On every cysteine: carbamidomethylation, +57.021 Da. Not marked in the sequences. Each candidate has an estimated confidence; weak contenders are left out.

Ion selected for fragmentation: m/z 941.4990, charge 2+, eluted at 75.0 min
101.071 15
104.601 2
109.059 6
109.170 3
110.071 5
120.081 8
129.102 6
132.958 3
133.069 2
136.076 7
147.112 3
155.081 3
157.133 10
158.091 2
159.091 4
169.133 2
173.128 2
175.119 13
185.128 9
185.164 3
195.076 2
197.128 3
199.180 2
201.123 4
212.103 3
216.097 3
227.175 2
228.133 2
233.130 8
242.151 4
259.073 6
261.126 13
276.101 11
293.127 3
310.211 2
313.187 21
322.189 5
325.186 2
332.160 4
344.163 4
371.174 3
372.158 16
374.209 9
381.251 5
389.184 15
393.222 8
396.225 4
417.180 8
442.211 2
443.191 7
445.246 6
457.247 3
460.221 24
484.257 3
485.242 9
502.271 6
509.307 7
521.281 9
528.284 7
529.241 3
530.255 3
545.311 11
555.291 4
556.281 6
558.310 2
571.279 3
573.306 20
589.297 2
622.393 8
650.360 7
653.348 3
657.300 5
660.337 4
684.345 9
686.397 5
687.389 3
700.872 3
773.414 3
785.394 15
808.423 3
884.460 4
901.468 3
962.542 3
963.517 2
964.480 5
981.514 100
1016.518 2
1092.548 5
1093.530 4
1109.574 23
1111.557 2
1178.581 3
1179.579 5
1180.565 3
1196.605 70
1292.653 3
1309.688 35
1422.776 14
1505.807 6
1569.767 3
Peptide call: ALQM[Oxidation]LLSQPVTYQAFR (near certain, 99%)
Mods: oxidation on M4 | Calculated monoisotopic mass: 1880.9819 Da | Matched intensity: 76% | Backbone bonds with an ion: 14 of 15 | Protein match: Bcl-2-like protein 13 (BCL2L13, Q9BXK5) | Protein's organism: Homo sapiens
Peak assignments: 981.514 y8, 1196.605 y10, 1309.688 y11, 460.221 b4, 1109.574 y9, 313.187 b3, 573.306 b5, 389.184 internal LQM[Oxidation], 785.394 y6, 101.071 Imm-Q, 1422.776 y12, 175.119 y1, 261.126 internal M[Oxidation]L, 276.101 internal QM[Oxidation], 545.311 a5, 157.133 a2, 185.128 b2, 684.345 y5, 374.209 internal M[Oxidation]LL, 521.281 y4, 393.222 y3, 120.081 Imm-F, 622.393 b6-CH4SO, 233.130 internal M[Oxidation]L-CO, 509.307 b5-CH4SO, 443.191 b4-NH3, 136.076 Imm-Y, 502.271 internal LQM[Oxidation]L, 1505.807 y13-CH4SO, 556.281 b5-NH3, 1092.548 y9-NH3, 1179.579 y10-NH3, 964.480 y8-NH3, 322.189 y2, 242.151 internal LQ, 884.460 y7, 396.225 b4-CH4SO, 555.291 y9²⁺, 201.123 internal LS, 660.337 internal PVTYQA, 773.414 b7, 197.128 internal PV, 1292.653 y11-NH3, 216.097 internal SQ, 442.211 b4-H2O, 589.297 internal PVTYQ, 227.175 internal LL, 199.180 internal LL-CO, 325.186 internal QPV, 173.128 internal LS-CO, 158.091 y1-NH3, 169.133 internal PV-CO

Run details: The material is from Homo sapiens. Protease used: trypsin. How were the spectra acquired? On Q Exactive Plus, using HCD.